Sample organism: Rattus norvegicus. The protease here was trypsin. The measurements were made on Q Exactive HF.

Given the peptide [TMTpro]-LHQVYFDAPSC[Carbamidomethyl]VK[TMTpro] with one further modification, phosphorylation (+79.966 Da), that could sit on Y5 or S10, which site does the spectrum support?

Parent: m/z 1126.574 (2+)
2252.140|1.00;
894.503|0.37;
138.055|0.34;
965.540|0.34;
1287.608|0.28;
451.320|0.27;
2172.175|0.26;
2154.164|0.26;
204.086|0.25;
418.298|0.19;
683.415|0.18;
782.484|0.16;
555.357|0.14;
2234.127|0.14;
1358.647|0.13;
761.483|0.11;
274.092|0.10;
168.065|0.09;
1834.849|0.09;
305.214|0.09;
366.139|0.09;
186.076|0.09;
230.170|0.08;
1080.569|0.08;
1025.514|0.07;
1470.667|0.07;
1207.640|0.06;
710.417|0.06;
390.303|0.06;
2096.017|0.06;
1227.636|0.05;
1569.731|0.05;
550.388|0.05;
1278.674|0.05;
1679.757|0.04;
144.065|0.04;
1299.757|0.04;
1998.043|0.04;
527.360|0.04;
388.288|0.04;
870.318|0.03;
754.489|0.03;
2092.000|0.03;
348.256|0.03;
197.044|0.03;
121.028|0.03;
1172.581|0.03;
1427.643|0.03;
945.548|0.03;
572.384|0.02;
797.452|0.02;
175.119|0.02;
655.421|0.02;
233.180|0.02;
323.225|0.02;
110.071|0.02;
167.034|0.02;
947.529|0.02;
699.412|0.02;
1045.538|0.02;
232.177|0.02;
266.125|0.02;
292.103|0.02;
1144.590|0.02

Modified at Y5: [TMTpro]-LHQVY[Phospho]FDAPSC[Carbamidomethyl]VK[TMTpro]. Modification at Y5 explains y5 at 894.503, y6 at 965.540 and b7 at 1287.608; modification at S10 does not.

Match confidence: 99%
Fragment assignments:
451.320: y1 +K[TMTpro]
550.388: y2 +V
710.417: y3 +C[Carbamidomethyl]
797.452: y4 +S
894.503: y5 +P
965.540: y6 +A
1080.569: y7 +D
1227.636: y8 +F
1470.667: y9 +Y[Phospho]
1569.731: y10 +V
1834.849: y12 +HQ
418.298: b1 +[TMTpro]-L
555.357: b2 +H
683.415: b3 +Q
782.484: b4 +V
1025.514: b5 +Y[Phospho]
1172.581: b6 +F
1287.608: b7 +D
1358.647: b8 +A
947.529: y6-H2O
390.303: a1
527.360: a2
655.421: a3
754.489: a4
1144.590: a6
2252.140: parent
266.125: internal HQ
110.071: immonium H
305.214: cleaved tag